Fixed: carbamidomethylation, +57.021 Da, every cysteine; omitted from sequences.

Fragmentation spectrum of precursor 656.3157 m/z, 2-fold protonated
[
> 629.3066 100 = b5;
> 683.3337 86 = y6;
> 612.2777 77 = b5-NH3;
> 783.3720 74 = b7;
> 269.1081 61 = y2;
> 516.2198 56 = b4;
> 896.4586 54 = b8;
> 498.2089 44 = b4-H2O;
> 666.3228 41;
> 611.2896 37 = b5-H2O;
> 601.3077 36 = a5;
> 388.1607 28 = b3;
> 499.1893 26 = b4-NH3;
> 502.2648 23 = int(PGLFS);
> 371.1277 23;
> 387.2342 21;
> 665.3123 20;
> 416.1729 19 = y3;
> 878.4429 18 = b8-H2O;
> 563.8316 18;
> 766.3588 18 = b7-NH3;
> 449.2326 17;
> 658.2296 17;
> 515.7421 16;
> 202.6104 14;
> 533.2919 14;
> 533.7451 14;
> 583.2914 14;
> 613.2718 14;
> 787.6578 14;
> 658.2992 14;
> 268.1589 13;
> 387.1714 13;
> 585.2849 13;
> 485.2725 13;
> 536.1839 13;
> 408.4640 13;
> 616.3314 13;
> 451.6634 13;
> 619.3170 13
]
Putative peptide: QVCQLPGLFSY
Reliability: 0.99
Observed mass: 1310.617 Da
Peptide ends: one end was not made by the enzyme

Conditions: Experimental condition: organism: Macaca fascicularis; material: sperm. Proteolysis was carried out with trypsin. For these measurements the instrument was timsTOF Pro.